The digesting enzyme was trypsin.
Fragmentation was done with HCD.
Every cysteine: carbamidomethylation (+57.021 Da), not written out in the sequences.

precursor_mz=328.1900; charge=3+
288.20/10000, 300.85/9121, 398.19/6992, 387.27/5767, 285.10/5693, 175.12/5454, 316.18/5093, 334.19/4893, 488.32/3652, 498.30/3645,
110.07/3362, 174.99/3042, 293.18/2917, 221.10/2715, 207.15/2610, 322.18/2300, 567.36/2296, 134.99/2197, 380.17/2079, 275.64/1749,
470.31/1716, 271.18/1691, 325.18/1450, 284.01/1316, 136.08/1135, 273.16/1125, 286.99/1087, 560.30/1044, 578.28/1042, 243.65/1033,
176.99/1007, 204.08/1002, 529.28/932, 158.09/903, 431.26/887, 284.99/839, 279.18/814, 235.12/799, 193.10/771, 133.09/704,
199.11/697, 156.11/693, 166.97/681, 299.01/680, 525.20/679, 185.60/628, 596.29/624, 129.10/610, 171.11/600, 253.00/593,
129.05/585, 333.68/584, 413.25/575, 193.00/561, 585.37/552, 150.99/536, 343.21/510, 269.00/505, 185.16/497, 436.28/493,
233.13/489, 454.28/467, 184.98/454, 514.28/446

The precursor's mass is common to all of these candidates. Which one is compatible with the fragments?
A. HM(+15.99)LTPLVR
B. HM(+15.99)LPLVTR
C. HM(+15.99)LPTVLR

It is C, HM(+15.99)LPTVLR.

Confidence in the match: high, 90%
Peak identities: 175.12 y1, 288.20 y2, 387.27 y3, 488.32 y4, 585.37 y5, 285.10 b2, 398.19 b3, 596.29 b5, 158.09 y1-NH3, 271.18 y2-NH3, 470.31 y4-H2O, 567.36 y5-H2O, 221.10 b2-CH4SO, 334.19 b3-CH4SO, 380.17 b3-H2O, 578.28 b5-H2O, 322.18 p-H2O+++, 171.11 int(PT-CO), 199.11 int(PT), 110.07 immonium H